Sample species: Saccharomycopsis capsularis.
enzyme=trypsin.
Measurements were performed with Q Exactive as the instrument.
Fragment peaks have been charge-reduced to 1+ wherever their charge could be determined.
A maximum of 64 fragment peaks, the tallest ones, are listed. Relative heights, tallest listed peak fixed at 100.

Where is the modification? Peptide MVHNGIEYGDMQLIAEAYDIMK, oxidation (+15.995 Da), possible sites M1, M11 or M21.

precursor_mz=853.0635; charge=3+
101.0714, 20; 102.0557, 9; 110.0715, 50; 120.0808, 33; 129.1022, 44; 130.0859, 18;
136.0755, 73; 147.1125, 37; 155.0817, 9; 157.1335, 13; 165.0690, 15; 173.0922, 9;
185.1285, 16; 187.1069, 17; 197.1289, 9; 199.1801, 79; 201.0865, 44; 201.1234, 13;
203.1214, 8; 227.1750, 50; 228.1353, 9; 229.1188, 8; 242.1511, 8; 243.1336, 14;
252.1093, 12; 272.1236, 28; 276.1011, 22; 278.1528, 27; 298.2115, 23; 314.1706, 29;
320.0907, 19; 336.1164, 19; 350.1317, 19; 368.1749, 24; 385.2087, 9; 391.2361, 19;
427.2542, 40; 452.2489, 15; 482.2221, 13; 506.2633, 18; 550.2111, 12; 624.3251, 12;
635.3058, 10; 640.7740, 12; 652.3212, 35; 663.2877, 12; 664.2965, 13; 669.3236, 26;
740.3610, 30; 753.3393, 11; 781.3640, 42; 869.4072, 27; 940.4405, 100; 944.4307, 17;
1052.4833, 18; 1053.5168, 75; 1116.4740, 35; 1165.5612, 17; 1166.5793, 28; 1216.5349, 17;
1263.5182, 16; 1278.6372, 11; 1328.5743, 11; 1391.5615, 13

The answer is M11, corresponding to MVHNGIEYGDM[+15.9949]QLIAEAYDIMK. For b6 at 652.3212, b7 at 781.3640 and b10 at 1116.4740, M11 gives a match and placement on M1 gives none. M11 fits y6 at 740.3610, y8 at 940.4405 and y9 at 1053.5168; the alternative, M21, fails to.

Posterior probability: 99%
Marked peaks: y1 +K at 147.11 | y2 +M at 278.15 | y3 +I at 391.24 | y4 +D at 506.26 | y5 +Y at 669.32 | y6 +A at 740.36 | y7 +E at 869.41 | y8 +A at 940.44 | y9 +I at 1053.52 | b3 +MVH at 368.17 | b4 +N at 482.22 | b6 +GI at 652.32 | b7 +E at 781.36 | b8 +Y at 944.43 | b10 +GD at 1116.47 | b11 +M[+15.9949] at 1263.52 | b12 +Q at 1391.56 | y1-H2O at 129.10 | y1-NH3 at 130.09 | a2 at 203.12 | a6 at 624.33 | internal IA-CO at 157.13 | internal AE-CO at 173.09 | internal IA at 185.13 | internal LI-CO at 199.18 | internal AE at 201.09 | internal DI-CO at 201.12 | internal LI at 227.18 | internal DI at 229.12 | internal QL at 242.15 | internal IE at 243.13 | internal HN at 252.11 | internal AEA at 272.12 | internal M[+15.9949]Q at 276.10 | internal LIA at 298.21 | internal IAE at 314.17 | internal GDM[+15.9949] at 320.09 | internal YGD at 336.12 | internal EYG at 350.13 | internal IAEA at 385.21 | internal LIAE at 427.25 | imm Q at 101.07 | imm E at 102.06 | imm H at 110.07 | imm Y at 136.08